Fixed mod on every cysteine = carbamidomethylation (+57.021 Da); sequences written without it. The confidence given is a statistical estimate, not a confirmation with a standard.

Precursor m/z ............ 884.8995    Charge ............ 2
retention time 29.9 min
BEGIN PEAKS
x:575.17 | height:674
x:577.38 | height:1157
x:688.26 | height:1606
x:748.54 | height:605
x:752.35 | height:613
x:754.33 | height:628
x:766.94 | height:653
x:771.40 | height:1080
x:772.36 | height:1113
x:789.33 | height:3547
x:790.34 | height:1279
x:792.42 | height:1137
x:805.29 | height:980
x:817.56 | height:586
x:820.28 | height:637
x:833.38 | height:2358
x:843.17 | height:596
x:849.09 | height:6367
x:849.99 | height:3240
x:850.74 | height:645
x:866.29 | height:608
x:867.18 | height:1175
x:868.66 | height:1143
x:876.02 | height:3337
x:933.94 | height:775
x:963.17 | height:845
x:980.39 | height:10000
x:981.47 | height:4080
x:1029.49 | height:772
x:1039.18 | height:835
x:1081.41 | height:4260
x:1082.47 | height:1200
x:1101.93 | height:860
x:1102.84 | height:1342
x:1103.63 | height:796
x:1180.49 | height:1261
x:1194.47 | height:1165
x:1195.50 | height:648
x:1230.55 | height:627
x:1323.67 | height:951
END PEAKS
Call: NAMEELTPMYQEANK
Match confidence: secure, 99%
Calculated monoisotopic mass: 1767.7808 Da; Error: +2.1 ppm; Bonds covered: 7 of 14; Neutral mass: 1767.784 Da; Residues whose order the peaks leave open: N1-A2, M3-E4, P8-M9, Q11-K15
What each peak is: 575.17 = b5, 688.26 = b6, 752.35 = y6, 772.36 = b7-17, 789.33 = b7, 790.34 = b7 iso1, 792.42 = y13^2+, 866.29 = y7-17, 876.02 = p-18^2+, 980.39 = y8, 981.47 = y8 iso1, 1081.41 = y9, 1082.47 = y9 iso1, 1180.49 = b10, 1194.47 = y10, 1195.50 = y10 iso1, 1323.67 = y11

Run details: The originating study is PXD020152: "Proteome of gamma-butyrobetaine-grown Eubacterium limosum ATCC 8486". The biological material was derived from Eubacterium limosum. The proteins had been digested by trypsin. Note that the instrument was Orbitrap Fusion. Expect fragment mass errors of up to 0.5 m/z.